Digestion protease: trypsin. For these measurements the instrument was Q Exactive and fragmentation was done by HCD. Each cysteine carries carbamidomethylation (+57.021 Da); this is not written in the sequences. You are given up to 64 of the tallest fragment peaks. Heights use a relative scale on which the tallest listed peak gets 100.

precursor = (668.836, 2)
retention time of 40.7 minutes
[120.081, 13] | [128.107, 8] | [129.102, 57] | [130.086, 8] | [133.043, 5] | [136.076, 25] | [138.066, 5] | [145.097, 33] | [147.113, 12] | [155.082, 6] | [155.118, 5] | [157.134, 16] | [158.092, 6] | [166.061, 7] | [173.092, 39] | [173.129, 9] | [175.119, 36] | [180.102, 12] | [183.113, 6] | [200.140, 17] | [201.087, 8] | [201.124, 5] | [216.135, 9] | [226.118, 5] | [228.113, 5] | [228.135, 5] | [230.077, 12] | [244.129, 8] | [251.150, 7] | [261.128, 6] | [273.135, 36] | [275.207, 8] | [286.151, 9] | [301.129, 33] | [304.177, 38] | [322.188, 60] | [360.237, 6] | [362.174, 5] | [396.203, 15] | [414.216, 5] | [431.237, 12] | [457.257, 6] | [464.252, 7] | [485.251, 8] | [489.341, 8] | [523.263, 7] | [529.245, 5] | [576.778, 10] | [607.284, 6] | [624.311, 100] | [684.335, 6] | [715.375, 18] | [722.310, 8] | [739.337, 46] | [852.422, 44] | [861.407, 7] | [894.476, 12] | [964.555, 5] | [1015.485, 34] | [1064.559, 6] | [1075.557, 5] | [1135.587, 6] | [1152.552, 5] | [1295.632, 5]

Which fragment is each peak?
{"175.119": "y1", "523.263": "y4", "624.311": "y5", "739.337": "y6", "852.422": "y7", "1015.485": "y8", "1152.552": "y9", "576.778": "y9++", "322.188": "b3", "485.251": "b4", "158.092": "y1-NH3", "286.151": "y2-NH3", "607.284": "y5-NH3", "722.310": "y6-NH3", "304.177": "b3-H2O", "157.134": "a2", "457.257": "a4", "251.150": "internal IH", "273.135": "internal HY-CO", "301.129": "internal HY", "414.216": "internal IHY", "529.245": "internal HYLN(deam)", "136.076": "imm. Y"}

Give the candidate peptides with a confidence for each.
AIHYLN(deam)TGYQR
Conf.: secure